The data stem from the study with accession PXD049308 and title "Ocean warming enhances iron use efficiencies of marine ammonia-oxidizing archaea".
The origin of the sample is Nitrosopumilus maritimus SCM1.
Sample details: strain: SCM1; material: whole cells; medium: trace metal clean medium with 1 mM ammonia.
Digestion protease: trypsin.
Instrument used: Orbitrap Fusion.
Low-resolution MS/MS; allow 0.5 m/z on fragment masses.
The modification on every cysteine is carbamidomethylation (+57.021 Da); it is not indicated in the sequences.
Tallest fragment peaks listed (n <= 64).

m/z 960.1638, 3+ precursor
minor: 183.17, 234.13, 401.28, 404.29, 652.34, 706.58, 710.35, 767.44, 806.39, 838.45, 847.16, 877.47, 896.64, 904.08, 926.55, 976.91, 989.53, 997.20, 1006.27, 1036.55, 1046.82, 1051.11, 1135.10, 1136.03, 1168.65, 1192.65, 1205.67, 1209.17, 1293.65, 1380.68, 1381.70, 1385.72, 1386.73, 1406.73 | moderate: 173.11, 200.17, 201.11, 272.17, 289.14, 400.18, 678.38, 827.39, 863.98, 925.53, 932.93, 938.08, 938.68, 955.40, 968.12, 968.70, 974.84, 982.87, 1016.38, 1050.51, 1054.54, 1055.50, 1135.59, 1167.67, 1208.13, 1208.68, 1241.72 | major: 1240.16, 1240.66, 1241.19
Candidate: SLAQPIAVDDVISYLAESLSKPETM[Oxidation]GK [90%]
Formula: C126H208N30O44S; Calculated mass: 2877.4681 Da; Share of listed intensity explained: 24%; Cleavages seen: 9 of 26; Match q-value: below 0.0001; Source protein: NAD-dependent epimerase/dehydratase (Nmar_0977, A9A3E1); Protein positions: 190-216; Species: Nitrosopumilus maritimus; Measured neutral mass: 2877.470 Da; Order taken from the database: S1-L2, P5-I6, A7-V8, D9-Y14, A16-S20, P22-K27
Interpreted peaks: a2 (173.11) | b2-H2O (183.17) | b2 (201.11) | b3 (272.17) | b4 (400.18) | y6 (678.38) | y7 (806.39) | y23^3 (827.39) | b9-H2O (877.47) | y9-NH3 (989.53) | y19^2 (1050.51) | y21^2 (1135.10) | y23^2 (1240.16) | y12 (1293.65) | y13 (1406.73)